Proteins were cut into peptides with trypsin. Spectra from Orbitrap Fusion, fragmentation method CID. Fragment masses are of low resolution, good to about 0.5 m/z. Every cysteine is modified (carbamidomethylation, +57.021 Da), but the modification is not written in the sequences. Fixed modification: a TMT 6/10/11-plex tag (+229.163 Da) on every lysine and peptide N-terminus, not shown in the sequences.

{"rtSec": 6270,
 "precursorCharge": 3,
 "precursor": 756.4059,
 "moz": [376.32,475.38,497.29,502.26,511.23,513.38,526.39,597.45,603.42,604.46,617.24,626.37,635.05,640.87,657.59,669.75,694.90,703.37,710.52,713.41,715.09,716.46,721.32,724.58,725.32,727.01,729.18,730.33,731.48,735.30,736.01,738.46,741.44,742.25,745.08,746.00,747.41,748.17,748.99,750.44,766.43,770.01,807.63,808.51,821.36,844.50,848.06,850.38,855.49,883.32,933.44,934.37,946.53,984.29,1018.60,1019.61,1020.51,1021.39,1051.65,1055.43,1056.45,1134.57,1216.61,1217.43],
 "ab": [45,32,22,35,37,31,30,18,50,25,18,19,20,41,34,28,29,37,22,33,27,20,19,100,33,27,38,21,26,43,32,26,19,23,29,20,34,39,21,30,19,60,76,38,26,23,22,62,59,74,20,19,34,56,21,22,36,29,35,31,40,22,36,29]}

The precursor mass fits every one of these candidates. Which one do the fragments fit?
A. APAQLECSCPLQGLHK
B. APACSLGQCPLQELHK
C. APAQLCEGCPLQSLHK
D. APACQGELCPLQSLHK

Choice C (APAQLCEGCPLQSLHK). The matched b and y ions number 11 for A, 7 for B, 13 for C and 11 for D.

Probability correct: 99%
Peak labels: {"376.32": "y1", "513.38": "y2", "526.39": "y7++", "597.45": "b4 or y8-H2O++", "626.37": "y3", "635.05": "y9++", "657.59": "b10++", "710.52": "b5", "713.41": "y4", "750.44": "p-H2O+++", "821.36": "b13++", "946.53": "b15++", "984.29": "y15++", "1051.65": "y7", "1056.45": "b8", "1216.61": "b9", "1217.43": "b9 iso1"}